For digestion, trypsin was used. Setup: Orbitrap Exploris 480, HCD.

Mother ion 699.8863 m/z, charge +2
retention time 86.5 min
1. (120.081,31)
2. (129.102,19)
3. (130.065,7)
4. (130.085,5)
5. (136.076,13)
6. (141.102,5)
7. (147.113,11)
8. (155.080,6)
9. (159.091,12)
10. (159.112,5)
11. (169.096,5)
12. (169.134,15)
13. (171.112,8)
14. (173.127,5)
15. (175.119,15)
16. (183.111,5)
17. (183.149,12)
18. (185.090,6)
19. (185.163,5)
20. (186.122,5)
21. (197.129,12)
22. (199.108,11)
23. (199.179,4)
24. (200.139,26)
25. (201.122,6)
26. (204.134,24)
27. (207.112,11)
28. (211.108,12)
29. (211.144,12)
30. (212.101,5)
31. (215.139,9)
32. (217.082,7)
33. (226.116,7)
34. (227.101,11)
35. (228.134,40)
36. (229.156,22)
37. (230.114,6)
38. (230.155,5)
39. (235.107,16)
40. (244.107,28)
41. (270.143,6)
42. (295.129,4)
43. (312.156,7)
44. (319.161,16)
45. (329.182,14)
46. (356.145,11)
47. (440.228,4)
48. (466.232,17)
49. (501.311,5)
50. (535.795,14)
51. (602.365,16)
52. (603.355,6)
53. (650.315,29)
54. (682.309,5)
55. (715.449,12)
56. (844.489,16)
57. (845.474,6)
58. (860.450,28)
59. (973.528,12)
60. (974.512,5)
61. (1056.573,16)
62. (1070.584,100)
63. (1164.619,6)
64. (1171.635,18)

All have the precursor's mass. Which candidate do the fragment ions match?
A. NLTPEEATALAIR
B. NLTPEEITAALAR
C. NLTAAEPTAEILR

B
The b and y ion matches total 9 for A, 11 for B and 6 for C.

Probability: 99%
Annotated peaks:
ion	m/z
y1	175.119
a2	200.139
b2-17	211.108
b2	228.134
b3-17	312.156
b3	329.182
int PEE	356.145
y5	501.311
y10^2	535.795
y6	602.365
y7	715.449
y8	844.489
y9	973.528
y10	1070.584
y11	1171.635